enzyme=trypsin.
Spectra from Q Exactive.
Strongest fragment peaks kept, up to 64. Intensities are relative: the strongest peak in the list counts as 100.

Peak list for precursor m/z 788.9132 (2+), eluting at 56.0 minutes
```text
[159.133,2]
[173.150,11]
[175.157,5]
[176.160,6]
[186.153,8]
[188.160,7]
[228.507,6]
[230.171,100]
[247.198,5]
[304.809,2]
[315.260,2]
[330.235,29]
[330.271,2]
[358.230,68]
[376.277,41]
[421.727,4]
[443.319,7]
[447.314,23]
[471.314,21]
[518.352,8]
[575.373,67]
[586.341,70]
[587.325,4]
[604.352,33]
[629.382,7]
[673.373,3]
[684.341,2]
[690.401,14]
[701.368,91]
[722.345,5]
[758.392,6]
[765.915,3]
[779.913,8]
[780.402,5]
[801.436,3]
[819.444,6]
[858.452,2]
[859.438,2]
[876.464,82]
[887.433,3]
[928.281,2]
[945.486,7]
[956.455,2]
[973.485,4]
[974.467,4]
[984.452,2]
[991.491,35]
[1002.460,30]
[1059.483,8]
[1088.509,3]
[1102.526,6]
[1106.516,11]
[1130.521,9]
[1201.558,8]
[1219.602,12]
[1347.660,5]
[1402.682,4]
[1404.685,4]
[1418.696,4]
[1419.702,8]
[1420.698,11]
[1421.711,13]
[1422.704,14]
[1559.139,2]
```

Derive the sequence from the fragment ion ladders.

The 2+ precursor at m/z 788.9132 corresponds to a neutral mass of 1575.812 Da.

Series: y; read from: C-terminus; start: water plus a proton (19.018):
y1 376.277: +357.259 = K(+229.16)
y2 447.314: +71.037 = A
y3 518.352: +71.038 = A
y4 575.373: +57.021 = G
y5 690.401: +115.028 = D
y6 819.444: +129.043 = E
y7 876.464: +57.020 = G
y8 991.491: +115.027 = tentatively D
y9 1106.516: +115.025 = D
y10 1219.602: +113.086 = L/I
Gap from the last y ion to MH+: 357.22 = Q with the terminal +229.16

b series (read from the N-terminus; start 1.007, a proton):
b1 358.230: +357.223 = Q with the terminal +229.16
b2 471.314: +113.084 = L/I
b3 586.341: +115.027 = D
b4 701.368: +115.027 = tentatively D
b5 758.392: +57.024 = G
b6 887.433: +129.041 = E
b7 1002.460: +115.027 = D
b8 1059.483: +57.023 = G
b9 1130.521: +71.038 = A
b10 1201.558: +71.037 = A
Going from the last b ion to the whole peptide (MH+ minus water): 357.25 = K(+229.16)

What the steps support is [TMT6plex]-QLD(115.027 Da)GEDGAAK[TMT6plex]; they leave the rest open. L = Leu or Ile.

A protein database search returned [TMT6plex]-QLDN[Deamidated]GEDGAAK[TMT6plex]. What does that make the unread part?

N[Deamidated] accounts for the 115.027 gap (calc. 115.027).
Total: 1575.815 Da calculated, 1575.812 Da from the precursor.

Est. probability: 99%
Annotated peaks:
ion	m/z
whole tag	230.17
a1	330.24
b1	358.23
y1	376.28
a2	443.32
y2	447.31
b2	471.31
y3	518.35
y4	575.37
b3	586.34
y5-NH3	673.37
b4-NH3	684.34
y5	690.40
b4	701.37
b5	758.39
prec-H2O++	779.91
prec-NH3++	780.40
y6-H2O	801.44
y6	819.44
y7-H2O	858.45
y7-NH3	859.44
y7	876.46
b6	887.43
y8-H2O	973.49
y8-NH3	974.47
b7-H2O	984.45
y8	991.49
b7	1002.46
b8	1059.48
y9-H2O	1088.51
a9	1102.53
y9	1106.52
b9	1130.52
b10	1201.56
y10	1219.60